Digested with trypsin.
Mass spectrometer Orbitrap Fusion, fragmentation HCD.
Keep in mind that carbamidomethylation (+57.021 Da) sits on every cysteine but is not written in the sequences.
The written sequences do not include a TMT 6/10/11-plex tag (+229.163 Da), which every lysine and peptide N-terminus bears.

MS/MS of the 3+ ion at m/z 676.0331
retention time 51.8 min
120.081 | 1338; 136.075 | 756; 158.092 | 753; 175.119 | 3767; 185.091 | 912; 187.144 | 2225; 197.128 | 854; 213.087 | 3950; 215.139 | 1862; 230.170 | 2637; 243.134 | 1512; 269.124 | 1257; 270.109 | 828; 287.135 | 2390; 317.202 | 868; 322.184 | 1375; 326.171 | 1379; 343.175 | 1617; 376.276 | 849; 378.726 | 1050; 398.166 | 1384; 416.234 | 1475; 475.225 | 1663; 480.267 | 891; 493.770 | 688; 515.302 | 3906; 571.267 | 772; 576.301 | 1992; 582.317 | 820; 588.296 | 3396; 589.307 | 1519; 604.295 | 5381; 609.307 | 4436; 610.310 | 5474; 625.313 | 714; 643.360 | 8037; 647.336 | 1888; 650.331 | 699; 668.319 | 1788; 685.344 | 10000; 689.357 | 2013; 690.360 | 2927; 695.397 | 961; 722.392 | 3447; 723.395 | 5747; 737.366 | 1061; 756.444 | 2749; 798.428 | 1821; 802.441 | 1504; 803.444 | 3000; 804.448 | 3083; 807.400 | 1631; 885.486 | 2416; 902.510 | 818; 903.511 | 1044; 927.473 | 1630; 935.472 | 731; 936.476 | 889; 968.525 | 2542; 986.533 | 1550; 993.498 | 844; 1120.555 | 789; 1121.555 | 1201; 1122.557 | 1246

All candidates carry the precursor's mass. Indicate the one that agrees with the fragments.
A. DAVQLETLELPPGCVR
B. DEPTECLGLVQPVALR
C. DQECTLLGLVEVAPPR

A
b and y ions that find a matching peak: 12 for A, 1 for B and 1 for C.

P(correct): 0.99
Peaks accounted for: 158.092 [y1-17]; 175.119 [y1]; 230.170 [whole tag]; 317.202 [a1]; 343.175 [y6^2+]; 416.234 [b2]; 515.302 [b3]; 571.267 [y5-17]; 588.296 [y5]; 643.360 [b4]; 668.319 [y6-17]; 685.344 [y6]; 756.444 [b5]; 798.428 [y7]; 885.486 [b6]; 927.473 [y8]; 968.525 [b7-18]; 986.533 [b7]